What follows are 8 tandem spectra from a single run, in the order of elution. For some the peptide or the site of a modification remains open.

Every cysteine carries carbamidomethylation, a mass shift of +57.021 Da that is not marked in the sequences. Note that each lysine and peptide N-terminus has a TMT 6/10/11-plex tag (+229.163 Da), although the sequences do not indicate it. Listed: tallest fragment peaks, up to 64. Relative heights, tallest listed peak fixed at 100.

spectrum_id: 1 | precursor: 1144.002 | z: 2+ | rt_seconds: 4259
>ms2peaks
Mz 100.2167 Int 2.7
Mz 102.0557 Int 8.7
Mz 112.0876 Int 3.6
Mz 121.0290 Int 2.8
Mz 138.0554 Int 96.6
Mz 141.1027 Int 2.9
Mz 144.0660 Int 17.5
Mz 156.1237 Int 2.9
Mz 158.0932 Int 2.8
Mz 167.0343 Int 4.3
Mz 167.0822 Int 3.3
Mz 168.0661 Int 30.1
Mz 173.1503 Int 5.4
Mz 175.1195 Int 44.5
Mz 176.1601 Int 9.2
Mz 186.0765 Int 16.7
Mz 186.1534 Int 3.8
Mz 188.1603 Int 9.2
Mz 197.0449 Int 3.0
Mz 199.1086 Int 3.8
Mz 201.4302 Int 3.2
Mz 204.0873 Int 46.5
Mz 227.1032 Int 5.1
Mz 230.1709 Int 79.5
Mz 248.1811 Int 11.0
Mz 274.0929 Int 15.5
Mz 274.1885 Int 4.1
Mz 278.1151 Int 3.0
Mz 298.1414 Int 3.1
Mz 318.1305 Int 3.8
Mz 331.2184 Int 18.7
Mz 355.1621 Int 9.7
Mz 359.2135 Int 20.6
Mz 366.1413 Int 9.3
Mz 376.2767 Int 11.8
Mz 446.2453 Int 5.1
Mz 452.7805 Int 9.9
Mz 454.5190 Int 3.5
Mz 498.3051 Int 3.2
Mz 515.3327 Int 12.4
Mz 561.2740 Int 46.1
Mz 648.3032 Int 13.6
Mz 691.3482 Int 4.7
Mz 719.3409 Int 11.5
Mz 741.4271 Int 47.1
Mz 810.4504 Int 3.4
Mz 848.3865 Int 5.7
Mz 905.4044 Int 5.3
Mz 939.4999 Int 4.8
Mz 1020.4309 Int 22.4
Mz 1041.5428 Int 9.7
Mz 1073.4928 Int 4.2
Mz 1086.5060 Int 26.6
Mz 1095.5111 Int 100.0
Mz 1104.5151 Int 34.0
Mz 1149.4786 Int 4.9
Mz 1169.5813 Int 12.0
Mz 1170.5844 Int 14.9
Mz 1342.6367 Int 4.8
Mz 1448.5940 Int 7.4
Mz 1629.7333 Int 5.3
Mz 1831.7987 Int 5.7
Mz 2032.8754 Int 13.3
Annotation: y1 at 175.1195, y2 at 274.1885, y4 at 515.3327, y6 at 741.4271, b1 at 359.2135, b2 at 446.2453, b3 at 561.2740, b4 at 648.3032, b5 at 719.3409, b6 at 848.3865, b7 at 905.4044, b8 at 1020.4309, b9 at 1149.4786, y1-NH3 at 158.0932, y4-NH3 at 498.3051, y7-H3PO4 at 810.4504, y8-H3PO4 at 939.4999, y10-H3PO4 at 1169.5813, b12-H3PO4 at 1448.5940, a1 at 331.2184, a5 at 691.3482, internal PEQ at 355.1621, Imm-E at 102.0557, Imm-R-NH3 at 112.0876, intact tag at 230.1709, y10-H3PO4 isotope at 1170.5844
Plausible peptides:
1. ESDSAEGDETES[Phospho]PEQLVR, 98%
Formula: C86[13C]4H145N23[15N]O43P
Neutral mass: 2285.989 Da

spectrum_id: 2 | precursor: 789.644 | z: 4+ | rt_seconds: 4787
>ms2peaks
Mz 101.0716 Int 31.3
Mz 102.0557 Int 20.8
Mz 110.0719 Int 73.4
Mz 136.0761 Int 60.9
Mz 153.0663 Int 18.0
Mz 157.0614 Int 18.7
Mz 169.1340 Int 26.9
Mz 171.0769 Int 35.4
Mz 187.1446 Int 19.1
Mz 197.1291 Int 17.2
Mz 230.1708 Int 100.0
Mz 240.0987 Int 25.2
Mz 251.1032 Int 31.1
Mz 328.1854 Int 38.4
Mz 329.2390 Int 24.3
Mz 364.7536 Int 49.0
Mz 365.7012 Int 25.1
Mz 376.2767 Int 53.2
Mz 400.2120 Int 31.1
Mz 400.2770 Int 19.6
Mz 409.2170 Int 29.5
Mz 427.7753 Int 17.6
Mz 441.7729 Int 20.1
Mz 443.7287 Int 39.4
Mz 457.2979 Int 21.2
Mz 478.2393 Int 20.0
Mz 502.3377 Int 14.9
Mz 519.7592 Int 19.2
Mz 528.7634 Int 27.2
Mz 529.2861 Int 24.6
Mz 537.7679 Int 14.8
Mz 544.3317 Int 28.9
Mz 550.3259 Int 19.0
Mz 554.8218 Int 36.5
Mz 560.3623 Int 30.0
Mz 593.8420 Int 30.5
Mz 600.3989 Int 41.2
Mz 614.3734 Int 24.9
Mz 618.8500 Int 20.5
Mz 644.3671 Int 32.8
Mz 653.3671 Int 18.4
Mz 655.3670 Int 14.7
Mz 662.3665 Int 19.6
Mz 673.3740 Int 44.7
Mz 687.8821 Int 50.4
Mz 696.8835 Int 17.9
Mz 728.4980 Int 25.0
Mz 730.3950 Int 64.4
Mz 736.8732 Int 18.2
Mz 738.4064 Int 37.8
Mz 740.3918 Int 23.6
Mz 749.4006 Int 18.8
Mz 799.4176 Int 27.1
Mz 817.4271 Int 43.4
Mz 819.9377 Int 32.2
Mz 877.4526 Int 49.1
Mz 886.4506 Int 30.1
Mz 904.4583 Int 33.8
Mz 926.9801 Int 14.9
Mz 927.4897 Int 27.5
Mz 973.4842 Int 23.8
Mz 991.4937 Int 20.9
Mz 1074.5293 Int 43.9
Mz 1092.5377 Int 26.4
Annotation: y1 at 376.2767, y4 at 728.4980, y4++ at 364.7536, y12++ at 736.8732, b1 at 329.2390, b2 at 400.2770, b3 at 457.2979, b4 at 544.3317, b5 at 673.3740, b6 at 730.3950, b7 at 817.4271, b8 at 904.4583, b9 at 991.4937, b10 at 1092.5377, y6-H3PO4++ at 427.7753, y9-H3PO4++ at 550.3259, y10-H3PO4++ at 593.8420, y11-H3PO4++ at 644.3671, y12-H3PO4++ at 687.8821, y13-H3PO4++ at 738.4064, y14-H3PO4++ at 819.9377, y15-H3PO4++ at 877.4526, y16-H3PO4++ at 926.9801, b5-H2O at 655.3670, b7-H2O at 799.4176, b8-H2O at 886.4506, b9-H2O at 973.4842, b10-H2O at 1074.5293, internal PV-CO at 169.1340, internal PV at 197.1291, internal LVD at 328.1854, Imm-E at 102.0557, Imm-Y at 136.0761, intact tag at 230.1708, y16-H3PO4++ isotope at 927.4897
Plausible peptides:
1. VAGSEGSSSTLVDYTSTSSTGGS[Phospho]PVRK, 90%
2. VAGSEGSSSTLVDYTSTSS[Phospho]TGGSPVRK, 5%
Formula: C123[13C]8H218N33[15N]2O52P
From protein: E3 ubiquitin-protein ligase RBBP6 (Rbbp6, P97868)
Species: Mus musculus
Neutral mass: 3154.547 Da

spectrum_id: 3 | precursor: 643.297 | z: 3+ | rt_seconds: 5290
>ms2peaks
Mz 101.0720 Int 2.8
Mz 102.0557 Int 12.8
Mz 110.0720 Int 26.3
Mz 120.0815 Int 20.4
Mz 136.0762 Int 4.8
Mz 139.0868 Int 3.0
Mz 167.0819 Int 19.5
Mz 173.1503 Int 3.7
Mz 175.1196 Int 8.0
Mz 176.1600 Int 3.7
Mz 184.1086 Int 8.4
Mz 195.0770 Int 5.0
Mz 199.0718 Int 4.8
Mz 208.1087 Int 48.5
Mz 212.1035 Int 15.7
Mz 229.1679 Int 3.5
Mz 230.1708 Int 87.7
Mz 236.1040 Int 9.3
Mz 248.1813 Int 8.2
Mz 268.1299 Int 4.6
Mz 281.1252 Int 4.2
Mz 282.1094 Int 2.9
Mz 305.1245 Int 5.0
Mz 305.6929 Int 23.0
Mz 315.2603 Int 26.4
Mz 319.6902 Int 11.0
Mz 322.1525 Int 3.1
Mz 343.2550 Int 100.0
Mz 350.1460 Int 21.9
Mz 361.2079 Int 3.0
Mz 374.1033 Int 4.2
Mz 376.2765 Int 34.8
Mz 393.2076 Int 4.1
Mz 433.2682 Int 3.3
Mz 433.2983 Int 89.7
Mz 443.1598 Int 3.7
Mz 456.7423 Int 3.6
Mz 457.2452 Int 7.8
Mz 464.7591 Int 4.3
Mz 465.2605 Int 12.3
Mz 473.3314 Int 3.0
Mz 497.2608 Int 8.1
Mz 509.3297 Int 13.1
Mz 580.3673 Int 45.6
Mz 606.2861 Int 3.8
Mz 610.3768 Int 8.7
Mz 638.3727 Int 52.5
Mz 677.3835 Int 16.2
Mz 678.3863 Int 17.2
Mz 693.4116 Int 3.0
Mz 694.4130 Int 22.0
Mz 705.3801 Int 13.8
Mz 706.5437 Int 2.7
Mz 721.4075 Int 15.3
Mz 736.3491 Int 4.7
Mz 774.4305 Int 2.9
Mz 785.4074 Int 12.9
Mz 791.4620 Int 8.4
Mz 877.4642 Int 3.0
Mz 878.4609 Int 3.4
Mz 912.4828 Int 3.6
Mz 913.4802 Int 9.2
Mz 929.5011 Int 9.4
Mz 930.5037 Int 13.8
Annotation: y1 at 376.2765, y2 at 433.2983, y3 at 580.3673, y4 at 694.4130, y5 at 791.4620, b1 at 343.2550, b4 at 736.3491, y4-NH3 at 677.3835, y5-NH3 at 774.4305, b3-H3PO4 at 509.3297, b4-H3PO4 at 638.3727, b5-H3PO4 at 785.4074, a1 at 315.2603, internal PN-CO at 184.1086, internal PN at 212.1035, Imm-E at 102.0557, Imm-F at 120.0815, intact tag at 230.1708
Plausible peptides:
1. IPS[Phospho]EM[Oxidation]SS[Phospho]PNFGK, 80%
2. IPS[Phospho]EM[Oxidation]S[Phospho]SPNFGK, 15%
From protein: Sodium-dependent neutral amino acid transporter B(0)AT2 (Slc6a15, Q8BG16)
Species: Mus musculus
Neutral mass: 1926.869 Da

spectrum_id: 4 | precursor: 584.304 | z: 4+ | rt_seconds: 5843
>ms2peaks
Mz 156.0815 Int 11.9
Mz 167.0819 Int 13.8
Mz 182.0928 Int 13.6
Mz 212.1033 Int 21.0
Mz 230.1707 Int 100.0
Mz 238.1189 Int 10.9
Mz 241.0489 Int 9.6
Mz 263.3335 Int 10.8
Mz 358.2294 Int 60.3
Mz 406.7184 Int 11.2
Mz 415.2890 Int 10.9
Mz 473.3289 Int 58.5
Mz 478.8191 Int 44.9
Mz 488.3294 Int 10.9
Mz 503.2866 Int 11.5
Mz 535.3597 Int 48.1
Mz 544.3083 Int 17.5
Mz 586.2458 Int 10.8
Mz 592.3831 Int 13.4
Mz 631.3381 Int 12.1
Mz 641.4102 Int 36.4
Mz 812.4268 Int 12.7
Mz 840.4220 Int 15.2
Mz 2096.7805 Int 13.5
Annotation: y2 at 473.3289, b1 at 358.2294, b2 at 544.3083, b3 at 631.3381, y5-H3PO4++ at 478.8191, y6-H3PO4++ at 535.3597, y7-H3PO4++ at 592.3831, internal PN at 212.1033, internal GK at 415.2890, intact tag at 230.1707
Plausible peptides:
1. QWSS[Phospho]SAPNLGKS[Phospho]PK, 50%
2. QWSSS[Phospho]APNLGKS[Phospho]PK, 45%
From protein: Mitogen-activated protein kinase kinase kinase 10 (Map3k10, Q66L42)
Species: Mus musculus
Neutral mass: 2333.187 Da

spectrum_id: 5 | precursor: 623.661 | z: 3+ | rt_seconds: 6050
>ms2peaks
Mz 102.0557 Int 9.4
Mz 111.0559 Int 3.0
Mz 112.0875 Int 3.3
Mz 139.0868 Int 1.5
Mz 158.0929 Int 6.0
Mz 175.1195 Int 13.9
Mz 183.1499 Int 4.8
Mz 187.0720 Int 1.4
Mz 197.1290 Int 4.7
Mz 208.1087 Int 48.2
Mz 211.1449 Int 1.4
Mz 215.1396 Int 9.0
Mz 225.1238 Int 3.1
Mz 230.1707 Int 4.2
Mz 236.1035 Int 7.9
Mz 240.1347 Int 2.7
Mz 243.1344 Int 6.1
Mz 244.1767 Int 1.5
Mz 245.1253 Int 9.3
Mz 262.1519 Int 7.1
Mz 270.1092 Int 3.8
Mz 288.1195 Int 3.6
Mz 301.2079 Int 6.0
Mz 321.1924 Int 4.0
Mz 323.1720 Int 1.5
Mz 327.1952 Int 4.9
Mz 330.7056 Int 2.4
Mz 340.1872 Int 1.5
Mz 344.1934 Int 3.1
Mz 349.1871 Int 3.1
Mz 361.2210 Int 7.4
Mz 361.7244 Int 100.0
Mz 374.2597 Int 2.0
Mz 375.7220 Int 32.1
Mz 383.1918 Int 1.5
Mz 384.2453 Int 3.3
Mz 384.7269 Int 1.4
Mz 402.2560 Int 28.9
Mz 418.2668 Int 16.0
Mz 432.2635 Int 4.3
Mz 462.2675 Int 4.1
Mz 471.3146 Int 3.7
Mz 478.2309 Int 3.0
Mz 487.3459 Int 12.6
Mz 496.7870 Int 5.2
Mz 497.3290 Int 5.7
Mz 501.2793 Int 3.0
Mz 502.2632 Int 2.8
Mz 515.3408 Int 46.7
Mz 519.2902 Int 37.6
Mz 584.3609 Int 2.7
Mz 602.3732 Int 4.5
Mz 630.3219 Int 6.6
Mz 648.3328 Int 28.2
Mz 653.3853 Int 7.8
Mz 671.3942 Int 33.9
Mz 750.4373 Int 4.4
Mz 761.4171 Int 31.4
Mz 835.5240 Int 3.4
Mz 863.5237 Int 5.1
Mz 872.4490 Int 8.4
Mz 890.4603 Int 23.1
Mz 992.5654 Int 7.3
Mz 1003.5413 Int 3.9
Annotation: y1 at 175.1195, y2 at 262.1519, y3 at 361.2210, y4 at 462.2675, y5 at 519.2902, y6 at 648.3328, y7 at 761.4171, y8 at 890.4603, y9 at 1003.5413, b1 at 301.2079, b2 at 402.2560, b3 at 515.3408, b4 at 602.3732, y1-NH3 at 158.0929, y2-NH3 at 245.1253, y3-NH3 at 344.1934, y5-H2O at 501.2793, y5-NH3 at 502.2632, y6-H2O at 630.3219, y8-H2O at 872.4490, b2-H2O at 384.2453, b3-H2O at 497.3290, b4-H2O at 584.3609, b5-H3PO4 at 671.3942, a2 at 374.2597, a3 at 487.3459, internal PL-CO at 183.1499, internal EG at 187.0720, internal TI-H2O at 197.1290, internal PL at 211.1449, internal TI at 215.1396, internal LE-H2O at 225.1238, internal LE at 243.1344, internal EGT-H2O at 270.1092, internal EGT at 288.1195, internal PLE at 340.1872, Imm-E at 102.0557, Imm-R-NH3 at 112.0875, intact tag at 230.1707
Plausible peptides:
1. ATISS[Phospho]PLELEGTVSR, 98%
Formula: C74[13C]4H135N19[15N]O30P
From protein: BLOC-1-related complex subunit 6 (Borcs6, Q9D6W8)
Species: Mus musculus
Neutral mass: 1867.961 Da

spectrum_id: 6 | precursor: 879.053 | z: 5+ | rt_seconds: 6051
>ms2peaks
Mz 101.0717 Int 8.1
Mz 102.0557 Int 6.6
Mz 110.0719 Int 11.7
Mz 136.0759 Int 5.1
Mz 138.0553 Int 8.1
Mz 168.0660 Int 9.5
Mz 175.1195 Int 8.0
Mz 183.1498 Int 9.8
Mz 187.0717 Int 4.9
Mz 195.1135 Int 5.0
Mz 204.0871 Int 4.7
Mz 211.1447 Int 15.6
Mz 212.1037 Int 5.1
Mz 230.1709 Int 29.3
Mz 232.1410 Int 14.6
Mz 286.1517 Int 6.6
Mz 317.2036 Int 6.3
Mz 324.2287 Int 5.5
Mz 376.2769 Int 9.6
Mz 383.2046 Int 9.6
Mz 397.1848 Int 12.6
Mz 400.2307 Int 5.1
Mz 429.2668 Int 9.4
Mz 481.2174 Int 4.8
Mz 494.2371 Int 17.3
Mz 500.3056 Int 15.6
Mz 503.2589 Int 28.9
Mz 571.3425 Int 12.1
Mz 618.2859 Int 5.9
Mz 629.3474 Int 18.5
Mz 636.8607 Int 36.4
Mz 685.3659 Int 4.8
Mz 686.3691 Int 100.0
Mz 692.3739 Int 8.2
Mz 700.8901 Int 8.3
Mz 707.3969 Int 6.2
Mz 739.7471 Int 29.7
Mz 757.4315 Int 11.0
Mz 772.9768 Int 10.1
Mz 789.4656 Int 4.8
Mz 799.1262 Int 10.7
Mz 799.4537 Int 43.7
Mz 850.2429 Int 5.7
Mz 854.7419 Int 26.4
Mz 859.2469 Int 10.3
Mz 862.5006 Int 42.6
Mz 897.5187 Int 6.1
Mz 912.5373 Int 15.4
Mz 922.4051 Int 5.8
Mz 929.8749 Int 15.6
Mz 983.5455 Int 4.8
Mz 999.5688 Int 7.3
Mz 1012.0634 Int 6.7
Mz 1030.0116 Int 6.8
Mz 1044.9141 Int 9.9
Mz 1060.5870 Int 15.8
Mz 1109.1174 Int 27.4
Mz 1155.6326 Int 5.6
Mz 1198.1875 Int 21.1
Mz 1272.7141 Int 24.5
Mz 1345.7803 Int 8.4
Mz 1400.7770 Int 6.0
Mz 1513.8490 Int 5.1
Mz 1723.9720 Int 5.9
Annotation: y1 at 175.1195, y2 at 232.1410, y5 at 503.2589, y6 at 618.2859, y10 at 1272.7141, y10++ at 636.8607, y11 at 1400.7770, y11++ at 700.8901, y12 at 1513.8490, y12++ at 757.4315, y14++ at 862.5006, y17++ at 983.5455, y18++ at 1012.0634, y19++ at 1060.5870, y19+++ at 707.3969, y20++ at 1109.1174, y20+++ at 739.7471, b3 at 429.2668, b4 at 500.3056, b5 at 571.3425, b6 at 686.3691, b7 at 799.4537, b8 at 912.5373, b9 at 999.5688, y11-NH3++ at 692.3739, b11-H3PO4 at 1155.6326, internal PL-CO at 183.1498, internal AD at 187.0717, internal PP at 195.1135, internal PL at 211.1447, internal PGG at 212.1037, internal PLL at 324.2287, internal PGGGQ at 397.1848, internal PPGGGQ at 494.2371, Imm-Q at 101.0717, Imm-E at 102.0557, Imm-H at 110.0719, intact tag at 230.1709
Plausible peptides:
1. GAAAADLLSSS[Phospho]PESQHGGTQPPGGGQPLLQPTKVDAAEGR, 65%
2. GAAAADLLSS[Phospho]SPESQHGGTQPPGGGQPLLQPTKVDAAEGR, 15%
3. GAAAADLLSSSPES[Phospho]QHGGTQPPGGGQPLLQPTKVDAAEGR, 10%
4. GAAAADLLSSSPESQHGGT[Phospho]QPPGGGQPLLQPTKVDAAEGR, 5%
From protein: Tyrosine-protein phosphatase non-receptor type 23 (Ptpn23, Q6PB44)
Species: Mus musculus
Neutral mass: 4390.229 Da

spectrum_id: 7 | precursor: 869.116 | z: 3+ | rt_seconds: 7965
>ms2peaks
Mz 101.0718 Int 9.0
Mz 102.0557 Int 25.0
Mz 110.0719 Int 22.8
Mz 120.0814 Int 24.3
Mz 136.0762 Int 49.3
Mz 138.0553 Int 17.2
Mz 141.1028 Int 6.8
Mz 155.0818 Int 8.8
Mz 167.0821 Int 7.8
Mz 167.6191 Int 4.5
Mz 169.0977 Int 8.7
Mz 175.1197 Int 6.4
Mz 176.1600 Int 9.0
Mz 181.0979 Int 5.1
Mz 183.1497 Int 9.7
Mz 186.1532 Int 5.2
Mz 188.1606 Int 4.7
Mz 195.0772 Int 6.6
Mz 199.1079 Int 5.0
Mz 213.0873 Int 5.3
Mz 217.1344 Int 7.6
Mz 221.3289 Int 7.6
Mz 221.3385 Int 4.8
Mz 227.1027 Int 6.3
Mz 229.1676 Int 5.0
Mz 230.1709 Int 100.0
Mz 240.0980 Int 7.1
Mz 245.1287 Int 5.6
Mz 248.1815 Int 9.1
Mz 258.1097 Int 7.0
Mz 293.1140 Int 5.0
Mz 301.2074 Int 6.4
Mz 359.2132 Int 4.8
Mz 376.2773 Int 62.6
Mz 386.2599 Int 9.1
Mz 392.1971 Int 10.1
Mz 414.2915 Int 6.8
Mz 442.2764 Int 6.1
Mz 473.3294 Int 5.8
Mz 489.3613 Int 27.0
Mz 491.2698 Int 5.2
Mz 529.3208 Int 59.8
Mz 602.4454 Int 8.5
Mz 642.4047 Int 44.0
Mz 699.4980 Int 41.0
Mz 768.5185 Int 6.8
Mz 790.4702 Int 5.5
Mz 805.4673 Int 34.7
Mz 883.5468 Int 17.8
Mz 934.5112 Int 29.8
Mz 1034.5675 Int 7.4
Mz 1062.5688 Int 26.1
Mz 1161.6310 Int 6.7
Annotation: y1 at 376.2773, y2 at 489.3613, y3 at 602.4454, y4 at 699.4980, y6++ at 491.2698, b1 at 301.2074, b2 at 414.2915, b3 at 529.3208, b4 at 642.4047, b5 at 805.4673, b6 at 934.5112, b7 at 1062.5688, b8 at 1161.6310, y5-H3PO4 at 768.5185, y6-H3PO4 at 883.5468, y6-H3PO4++ at 442.2764, a7 at 1034.5675, internal EQ-H2O at 240.0980, internal EQ at 258.1097, internal YE at 293.1140, Imm-Q at 101.0718, Imm-E at 102.0557, Imm-Y at 136.0762, intact tag at 230.1709
Plausible peptides:
1. AIDIYEQVGTSAM[Oxidation]DS[Phospho]PLLK, 98%
Formula: C106[13C]8H188N23[15N]2O39PS
From protein: Alpha-soluble NSF attachment protein (Napa, Q9DB05)
Species: Mus musculus
Neutral mass: 2604.326 Da

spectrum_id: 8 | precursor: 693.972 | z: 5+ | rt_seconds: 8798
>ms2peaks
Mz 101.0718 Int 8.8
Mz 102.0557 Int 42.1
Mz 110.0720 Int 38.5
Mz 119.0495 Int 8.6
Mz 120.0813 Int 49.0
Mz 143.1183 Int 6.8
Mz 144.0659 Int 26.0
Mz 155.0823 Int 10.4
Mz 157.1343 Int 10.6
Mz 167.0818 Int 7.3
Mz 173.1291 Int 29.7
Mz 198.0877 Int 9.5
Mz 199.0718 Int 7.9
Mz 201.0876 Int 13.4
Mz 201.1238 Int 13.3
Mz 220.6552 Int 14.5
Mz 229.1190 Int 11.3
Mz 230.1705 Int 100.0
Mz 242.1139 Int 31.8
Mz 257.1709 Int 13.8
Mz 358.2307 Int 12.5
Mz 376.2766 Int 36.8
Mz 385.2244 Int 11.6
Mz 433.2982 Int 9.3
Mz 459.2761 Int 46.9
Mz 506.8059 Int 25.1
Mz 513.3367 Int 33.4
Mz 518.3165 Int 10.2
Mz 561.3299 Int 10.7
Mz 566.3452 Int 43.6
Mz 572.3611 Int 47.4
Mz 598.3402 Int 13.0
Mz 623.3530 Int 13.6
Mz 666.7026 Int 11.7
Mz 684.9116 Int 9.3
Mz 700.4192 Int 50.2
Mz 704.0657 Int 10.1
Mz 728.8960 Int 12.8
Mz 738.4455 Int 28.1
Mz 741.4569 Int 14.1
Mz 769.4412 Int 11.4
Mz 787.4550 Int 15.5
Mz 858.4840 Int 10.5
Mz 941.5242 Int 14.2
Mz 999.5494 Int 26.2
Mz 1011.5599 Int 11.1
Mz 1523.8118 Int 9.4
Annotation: y1 at 376.2766, y2 at 513.3367, y2++ at 257.1709, y4 at 738.4455, b1 at 358.2307, b2 at 459.2761, b3 at 572.3611, b4 at 700.4192, b5 at 787.4550, b6 at 858.4840, y7-H3PO4 at 1011.5599, y8-H3PO4++ at 684.9116, y9-H3PO4++ at 741.4569, b5-H2O at 769.4412, b7-H2O at 941.5242, internal TV-CO at 173.1291, internal EA at 201.0876, internal TV at 201.1238, internal VE at 229.1190, Imm-Q at 101.0718, Imm-E at 102.0557, Imm-H at 110.0720, Imm-F at 120.0813, intact tag at 230.1705
Plausible peptides:
1. QTLQSATVEAIEADEAIKGFS[Phospho]PQHK, 98%
Formula: C141[13C]12H249N35[15N]3O50P
From protein: Protein phosphatase 3 catalytic subunit alpha (Ppp3ca, P63328)
Species: Mus musculus
Neutral mass: 3464.824 Da

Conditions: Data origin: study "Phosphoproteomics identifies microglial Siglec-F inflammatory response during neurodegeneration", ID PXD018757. The biological material was derived from Mus musculus. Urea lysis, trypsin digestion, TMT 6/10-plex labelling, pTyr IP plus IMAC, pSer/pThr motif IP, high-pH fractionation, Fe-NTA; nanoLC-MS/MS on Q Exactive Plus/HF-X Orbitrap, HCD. Sample details: method: TMT labelled, phosphopeptide enrichment, LC-MS/MS. enzyme=trypsin. Which fragmentation method? HCD.